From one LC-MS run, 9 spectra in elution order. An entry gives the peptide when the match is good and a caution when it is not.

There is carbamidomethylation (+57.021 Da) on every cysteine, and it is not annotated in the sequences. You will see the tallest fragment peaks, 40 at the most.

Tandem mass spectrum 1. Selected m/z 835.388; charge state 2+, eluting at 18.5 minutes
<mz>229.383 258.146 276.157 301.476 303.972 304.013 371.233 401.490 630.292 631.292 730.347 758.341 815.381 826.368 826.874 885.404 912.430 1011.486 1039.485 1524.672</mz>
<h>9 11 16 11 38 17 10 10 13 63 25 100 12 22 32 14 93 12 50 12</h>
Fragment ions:
ion	m/z
y2-H2O	258.146
y2	276.157
b6	630.292
y5	631.292
a8	730.347
b8	758.341
y7	815.381
parent-H2O 2+	826.368
parent-NH3 2+	826.874
y8	912.430
a11	1011.486
b11	1039.485
Assignment: REAGSEGAPP[Oxidation]APEEEK
Certainty: 0.35
Alternative assignments: none found

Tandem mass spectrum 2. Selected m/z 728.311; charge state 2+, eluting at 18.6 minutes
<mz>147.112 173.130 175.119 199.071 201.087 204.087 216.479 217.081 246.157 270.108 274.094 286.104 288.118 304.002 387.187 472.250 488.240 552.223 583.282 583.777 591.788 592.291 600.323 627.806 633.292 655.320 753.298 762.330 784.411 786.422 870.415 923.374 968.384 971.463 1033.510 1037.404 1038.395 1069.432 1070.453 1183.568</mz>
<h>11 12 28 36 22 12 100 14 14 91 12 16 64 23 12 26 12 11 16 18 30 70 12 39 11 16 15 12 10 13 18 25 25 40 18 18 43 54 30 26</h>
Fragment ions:
ion	m/z
y1	175.119
b2-H2O	199.071
int EA	201.087
b2	217.081
y2	246.157
b3-H2O	270.108
b3	288.118
b4	387.187
y4	472.250
b5	488.240
y6-H3PO4	655.320
y6	753.298
y8-H3PO4	870.415
y8	968.384
y9-H3PO4	971.463
y9	1069.432
Assignment: DTAVTSQNS[Phospho]PEAR
Certainty: 0.90
Alternative assignments: none found
Elemental formula: C54H91N18O27P
Calculated monoisotopic mass: 1454.6039 Da
Matched intensity: 45%
Source protein: Transcription elongation factor A protein 1 (TCEA1, Q29RL9)
Residues: 92-104

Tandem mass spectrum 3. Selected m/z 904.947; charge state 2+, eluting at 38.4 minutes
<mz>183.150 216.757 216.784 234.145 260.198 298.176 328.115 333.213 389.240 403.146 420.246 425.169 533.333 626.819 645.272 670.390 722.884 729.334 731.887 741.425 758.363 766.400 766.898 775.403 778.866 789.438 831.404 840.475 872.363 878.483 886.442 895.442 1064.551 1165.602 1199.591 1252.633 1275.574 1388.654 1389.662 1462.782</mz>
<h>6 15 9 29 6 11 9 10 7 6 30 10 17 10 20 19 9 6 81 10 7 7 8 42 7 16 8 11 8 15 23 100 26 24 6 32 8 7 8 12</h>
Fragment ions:
ion	m/z
y2	234.145
int SPL	298.176
b3-H2O	328.115
y3	333.213
y4	420.246
b4-H2O	425.169
y5	533.333
y12 2+	626.819
y6	670.390
y14-H2O 2+	722.884
b14-H2O 2+	729.334
y14 2+	731.887
y7	741.425
y15-H2O 2+	766.400
y15-NH3 2+	766.898
y15 2+	775.403
b15-H2O 2+	778.866
b16 2+	831.404
y8	878.483
parent-H2O 2+	895.442
y10	1064.551
y11	1165.602
y12	1252.633
b12	1275.574
b13	1388.654
b13 M+1	1389.662
y14	1462.782
Assignment: EESPLSTGEHAHLSVSK with an M+1 precursor
Certainty: 0.99
Alternative assignments: none found
Elemental formula: C76H122N22O29
Calculated monoisotopic mass: 1806.8748 Da
Matched intensity: 80%
Source protein: A-kinase anchoring protein 12 (AKAP12, A0A3Q1MSB2)
Residues: 1580-1596

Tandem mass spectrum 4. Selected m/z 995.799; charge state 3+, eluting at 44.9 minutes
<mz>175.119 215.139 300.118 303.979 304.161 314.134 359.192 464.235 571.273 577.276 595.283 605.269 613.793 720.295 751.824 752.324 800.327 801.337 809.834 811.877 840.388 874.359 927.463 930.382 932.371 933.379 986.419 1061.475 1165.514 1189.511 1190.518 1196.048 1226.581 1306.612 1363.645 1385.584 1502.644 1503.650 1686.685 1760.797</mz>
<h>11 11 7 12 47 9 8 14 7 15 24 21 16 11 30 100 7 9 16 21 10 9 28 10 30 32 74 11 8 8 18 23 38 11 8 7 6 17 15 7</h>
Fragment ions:
ion	m/z
y1	175.119
int P[Oxidation]GE	300.118
y10 2+	464.235
b8-H2O	577.276
b8	595.283
y13-NH3 2+	605.269
y13 2+	613.793
y17 2+	811.877
y18 2+	840.388
y10	927.463
y22-H2O 2+	1061.475
y25 2+	1196.048
y13	1226.581
b15	1306.612
b16	1363.645
Assignment: GPPGASGAPGPQGFQGPP[Oxidation]GEP[Oxidation]GEP[Oxidation]GQTGPAGAR
Certainty: 0.35
Alternative assignments: none found

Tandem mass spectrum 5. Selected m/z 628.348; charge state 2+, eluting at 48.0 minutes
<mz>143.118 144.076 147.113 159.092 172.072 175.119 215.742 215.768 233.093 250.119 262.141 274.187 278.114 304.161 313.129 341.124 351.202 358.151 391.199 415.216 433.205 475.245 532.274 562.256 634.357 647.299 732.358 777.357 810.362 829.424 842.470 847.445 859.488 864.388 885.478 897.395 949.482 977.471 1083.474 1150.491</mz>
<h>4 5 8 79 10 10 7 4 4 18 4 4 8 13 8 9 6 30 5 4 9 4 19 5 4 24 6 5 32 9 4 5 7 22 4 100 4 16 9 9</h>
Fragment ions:
ion	m/z
y1	147.113
y7-NH3	842.470
y7	859.488
Assignment: EPAVQQTLLEK
Certainty: 0.40
Alternative assignments: none found

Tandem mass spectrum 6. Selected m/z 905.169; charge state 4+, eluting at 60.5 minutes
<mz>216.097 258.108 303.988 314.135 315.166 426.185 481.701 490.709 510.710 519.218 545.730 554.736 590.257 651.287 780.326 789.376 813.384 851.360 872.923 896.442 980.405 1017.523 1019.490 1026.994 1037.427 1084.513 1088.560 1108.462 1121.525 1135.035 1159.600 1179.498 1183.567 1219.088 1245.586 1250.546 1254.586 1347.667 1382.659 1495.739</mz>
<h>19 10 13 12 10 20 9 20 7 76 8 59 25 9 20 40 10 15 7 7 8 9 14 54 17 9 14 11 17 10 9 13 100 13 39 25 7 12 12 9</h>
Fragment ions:
ion	m/z
int QE	258.108
int PTD	314.135
b7 2+	426.185
b8-H2O 2+	481.701
b8 2+	490.709
b9-NH3 2+	510.710
b9 2+	519.218
b10-H2O 2+	545.730
b10 2+	554.736
b11 2+	590.257
b5	651.287
b6	780.326
y22 3+	789.376
b7	851.360
b8	980.405
y10	1019.490
y19 2+	1026.994
b9	1037.427
y20 2+	1084.513
b10	1108.462
y21 2+	1135.035
b11	1179.498
y22 2+	1183.567
y23 2+	1219.088
y12	1245.586
b12	1250.546
y24 2+	1254.586
y13	1382.659
y14	1495.739
Assignment: HQQEQEAEGAAAPTDPEMVTLHPEPSSTMGQVGR with an M+2 precursor
Certainty: 0.90
Alternative assignments: none found
Elemental formula: C149H235N45O56S2
Calculated monoisotopic mass: 3614.6366 Da
Matched intensity: 84%
Source protein: Bcl-2 homologous antagonist/killer (BAK1, Q05KI7)
Residues: 43-76

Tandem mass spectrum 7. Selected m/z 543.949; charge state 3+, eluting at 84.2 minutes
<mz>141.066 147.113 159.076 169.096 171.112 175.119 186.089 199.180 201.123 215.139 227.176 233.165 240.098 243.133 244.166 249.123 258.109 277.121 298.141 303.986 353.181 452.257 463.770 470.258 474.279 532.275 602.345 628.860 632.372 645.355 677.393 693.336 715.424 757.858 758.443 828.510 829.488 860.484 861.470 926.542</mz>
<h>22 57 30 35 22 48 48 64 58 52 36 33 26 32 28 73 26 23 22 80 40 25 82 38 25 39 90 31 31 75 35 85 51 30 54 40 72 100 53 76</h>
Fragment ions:
ion	m/z
y1	147.113
b2	186.089
y8 2+	463.770
y4	532.275
y5	645.355
y6	758.443
y7	829.488
y8	926.542
Assignment: ANMADSLPALLEQQK with an M+1 precursor
Certainty: 0.99
Alternative assignments: none found
Elemental formula: C69H117N19O24S
Calculated monoisotopic mass: 1627.8240 Da
Matched intensity: 27%

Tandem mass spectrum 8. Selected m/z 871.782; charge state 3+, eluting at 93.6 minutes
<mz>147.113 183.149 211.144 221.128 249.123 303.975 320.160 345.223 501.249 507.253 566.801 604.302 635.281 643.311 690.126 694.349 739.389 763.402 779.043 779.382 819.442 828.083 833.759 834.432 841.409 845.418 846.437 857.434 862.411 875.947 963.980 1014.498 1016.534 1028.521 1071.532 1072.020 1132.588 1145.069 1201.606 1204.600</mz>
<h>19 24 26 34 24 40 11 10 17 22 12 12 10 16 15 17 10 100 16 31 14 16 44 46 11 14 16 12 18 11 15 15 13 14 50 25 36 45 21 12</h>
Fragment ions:
ion	m/z
y1	147.113
a2	183.149
b2	211.144
y23 3+	833.759
y8	834.432
y18 2+	963.980
y19 2+	1014.498
y10	1028.521
y20 2+	1071.532
y21 2+	1145.069
y22 2+	1201.606
Assignment: IPLFNTDVDNLEGRPPPVFASEGK with an M+1 precursor
Certainty: 0.90
Alternative assignments: none found
Elemental formula: C118H182N30O37
Calculated monoisotopic mass: 2611.3282 Da
Matched intensity: 35%
Source protein: Pseudouridylate synthase 7 homolog (PUS7, Q08DI8)
Residues: 594-617

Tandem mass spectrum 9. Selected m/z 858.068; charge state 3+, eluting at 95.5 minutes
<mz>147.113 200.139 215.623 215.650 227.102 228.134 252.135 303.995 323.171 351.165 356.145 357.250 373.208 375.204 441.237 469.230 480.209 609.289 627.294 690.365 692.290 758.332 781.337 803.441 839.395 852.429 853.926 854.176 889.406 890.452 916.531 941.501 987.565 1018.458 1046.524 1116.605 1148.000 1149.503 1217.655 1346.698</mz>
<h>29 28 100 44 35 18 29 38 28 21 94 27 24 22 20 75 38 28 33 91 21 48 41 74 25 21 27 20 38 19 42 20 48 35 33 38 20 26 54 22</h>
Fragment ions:
ion	m/z
y1	147.113
a2	200.139
b2	228.134
y3	373.208
b3	375.204
y7	889.406
y8	1018.458
y9	1149.503
Assignment: NLFQQTTISFQNMELQDCPEK with an M+1 precursor
Certainty: 0.90
Alternative assignments: none found
Elemental formula: C110H171N29O38S2
Calculated monoisotopic mass: 2570.1781 Da
Matched intensity: 15%
Source protein: Nesprin-2 (SYNE2, F1MF78)
Residues: 3604-3624

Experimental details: Sample: Bos taurus. Testis tissue homogenized, digested with PreOmics iST kit; label-free DDA on Q Exactive HF-X with M-Class UPLC, C18 column, 85 min gradient. Conditions of this sample: material: testes parenchyma. Protein digestion was performed with trypsin. Fragmentation was carried out by HCD.